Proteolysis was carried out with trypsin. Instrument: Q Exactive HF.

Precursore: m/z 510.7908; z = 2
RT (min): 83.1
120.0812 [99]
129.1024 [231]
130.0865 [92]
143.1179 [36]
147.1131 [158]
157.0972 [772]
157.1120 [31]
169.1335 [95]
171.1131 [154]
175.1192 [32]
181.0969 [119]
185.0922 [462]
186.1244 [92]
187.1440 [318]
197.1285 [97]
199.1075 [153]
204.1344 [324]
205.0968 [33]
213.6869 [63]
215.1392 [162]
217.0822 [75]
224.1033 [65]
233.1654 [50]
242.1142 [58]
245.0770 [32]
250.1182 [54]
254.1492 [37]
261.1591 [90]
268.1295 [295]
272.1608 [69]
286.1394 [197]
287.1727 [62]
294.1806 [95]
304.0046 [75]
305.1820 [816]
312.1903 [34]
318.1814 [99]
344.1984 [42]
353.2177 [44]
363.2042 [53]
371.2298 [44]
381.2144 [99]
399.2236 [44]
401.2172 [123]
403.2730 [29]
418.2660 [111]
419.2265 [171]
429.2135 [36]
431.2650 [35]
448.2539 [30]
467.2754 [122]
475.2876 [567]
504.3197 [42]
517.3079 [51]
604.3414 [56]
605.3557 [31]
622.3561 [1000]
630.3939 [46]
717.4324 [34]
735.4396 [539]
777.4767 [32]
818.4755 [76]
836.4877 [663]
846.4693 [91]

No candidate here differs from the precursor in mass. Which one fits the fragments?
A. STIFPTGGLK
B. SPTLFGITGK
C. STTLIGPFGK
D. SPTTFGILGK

Answer: B

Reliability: near certain, 99%
Ion assignments: 120.0812 [Imm-F] | 129.1024 [y_1-H2O] | 130.0865 [y_1-NH3] | 143.1179 [int(GI-CO)] | 147.1131 [y_1] | 157.0972 [a_2] | 171.1131 [int(GI)] | 181.0969 [int(PT-H2O)] | 185.0922 [b_2] | 186.1244 [y_2-H2O] | 187.1440 [int(TL-CO)] | 197.1285 [int(TL-H2O)] | 199.1075 [int(PT)] | 204.1344 [y_2] | 205.0968 [int(FG)] | 215.1392 [int(TL)] | 233.1654 [int(LF-CO)] | 254.1492 [int(GIT-H2O)] | 261.1591 [int(LF)] | 268.1295 [b_3-H2O] | 272.1608 [int(GIT)] | 286.1394 [b_3] | 287.1727 [y_3-H2O] | 294.1806 [int(PTL-H2O)] | 305.1820 [y_3] | 312.1903 [int(PTL)] | 318.1814 [int(LFG)] | 371.2298 [a_4] | 381.2144 [b_4-H2O] | 399.2236 [b_4] | 418.2660 [y_4] | 419.2265 [int(TLFG)] | 431.2650 [int(LFGI)] | 467.2754 [y_9^2] | 475.2876 [y_5] | 604.3414 [y_6-H2O] | 622.3561 [y_6] | 717.4324 [y_7-H2O] | 735.4396 [y_7] | 818.4755 [y_8-H2O] | 836.4877 [y_8]